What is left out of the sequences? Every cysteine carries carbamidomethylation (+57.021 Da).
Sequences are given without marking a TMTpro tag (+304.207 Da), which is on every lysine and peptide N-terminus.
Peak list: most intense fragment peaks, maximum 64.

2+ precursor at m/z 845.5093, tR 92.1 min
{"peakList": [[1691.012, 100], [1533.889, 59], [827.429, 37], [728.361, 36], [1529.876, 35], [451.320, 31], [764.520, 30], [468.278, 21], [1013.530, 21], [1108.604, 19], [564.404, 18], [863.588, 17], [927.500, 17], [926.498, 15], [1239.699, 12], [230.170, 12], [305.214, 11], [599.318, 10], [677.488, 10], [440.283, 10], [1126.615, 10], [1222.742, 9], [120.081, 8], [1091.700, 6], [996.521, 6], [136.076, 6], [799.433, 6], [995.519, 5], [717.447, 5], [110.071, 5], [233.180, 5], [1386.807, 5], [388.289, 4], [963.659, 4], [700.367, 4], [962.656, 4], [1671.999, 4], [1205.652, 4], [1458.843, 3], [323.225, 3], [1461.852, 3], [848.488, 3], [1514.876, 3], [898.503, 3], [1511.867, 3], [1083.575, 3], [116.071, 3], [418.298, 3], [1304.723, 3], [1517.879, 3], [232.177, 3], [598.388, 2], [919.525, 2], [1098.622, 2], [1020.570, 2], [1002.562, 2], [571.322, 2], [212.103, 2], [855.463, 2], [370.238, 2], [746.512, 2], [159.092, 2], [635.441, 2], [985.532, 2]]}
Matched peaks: y1 at 451.320, y2 at 564.404, y3 at 677.488, y4 at 764.520, y5 at 863.588, y6 at 962.656, y7 at 1091.700, y8 at 1222.742, b1 at 468.278, b2 at 599.318, b3 at 728.361, b4 at 827.429, b5 at 926.498, b6 at 1013.530, b7 at 1126.615, b8 at 1239.699, y4-H2O at 746.512, b6-H2O at 995.519, b7-H2O at 1108.604, a1 at 440.283, a2 at 571.322, a3 at 700.367, a4 at 799.433, a5 at 898.503, a6 at 985.532, a7 at 1098.622, imm(Y) at 136.076, tag ion at 305.214, b5 M+1 at 927.500, y6 M+1 at 963.659, b6-H2O M+1 at 996.521
Possible sequences:
* YMEVVSLLK - 99%
Mods: only the fixed ones | Chemical formula: C66[13C]14H134N12[15N]4O20S | Theoretical neutral mass: 1689.0032 Da | Precursor mass error: +0.5 ppm | Intensity explained: 56% | Backbone bonds with an ion: 8 of 8 | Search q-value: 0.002 | Protein match: Glycerol-3-phosphate dehydrogenase, mitochondrial (Gpd2, P35571) | Protein's organism: Rattus norvegicus | Observed mass: 1689.004 Da

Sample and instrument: The biological source of the sample is Rattus norvegicus. Sample details: material: hippocampus; time: young adult (8 weeks old at start); tmt mix: ethanol gavage and water gavage rats; fraction: 17. Digestion protease: trypsin. Recorded on Q Exactive HF.